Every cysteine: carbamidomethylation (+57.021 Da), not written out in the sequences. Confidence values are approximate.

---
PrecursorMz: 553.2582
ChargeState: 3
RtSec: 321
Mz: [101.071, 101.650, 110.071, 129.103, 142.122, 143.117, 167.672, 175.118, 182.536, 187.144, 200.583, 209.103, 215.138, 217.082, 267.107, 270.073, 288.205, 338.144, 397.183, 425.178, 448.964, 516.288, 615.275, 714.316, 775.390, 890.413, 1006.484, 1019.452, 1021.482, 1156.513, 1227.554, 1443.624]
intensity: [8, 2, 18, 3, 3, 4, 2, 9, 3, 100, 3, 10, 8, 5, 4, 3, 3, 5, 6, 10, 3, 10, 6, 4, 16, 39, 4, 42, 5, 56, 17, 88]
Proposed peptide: TLSEAHEDCVNNIR (0.99)
Modified residues: only the fixed ones; Theoretical neutral mass: 1656.7526 Da; Precursor error: +0.1 ppm; Share of listed intensity explained: 89%; Stretches of unproven order: T1-L2, S3-E4, C9-V10
Labelled peaks: Imm-H (110.07) | y1 (175.12) | a2 (187.14) | int(AH) (209.10) | b2 (215.14) | int(SE) (217.08) | int(HE) (267.11) | y2 (288.21) | int(EAH) (338.14) | int(SEAH) (425.18) | y4 (516.29) | y6 (775.39) | y7 (890.41) | y8 (1019.45) | y9 (1156.51) | y10 (1227.55) | y12 (1443.62)

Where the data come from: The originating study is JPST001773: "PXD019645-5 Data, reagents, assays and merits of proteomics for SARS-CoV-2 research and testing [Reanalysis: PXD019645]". Digestion was done with trypsin. Instrument: Orbitrap Fusion Lumos.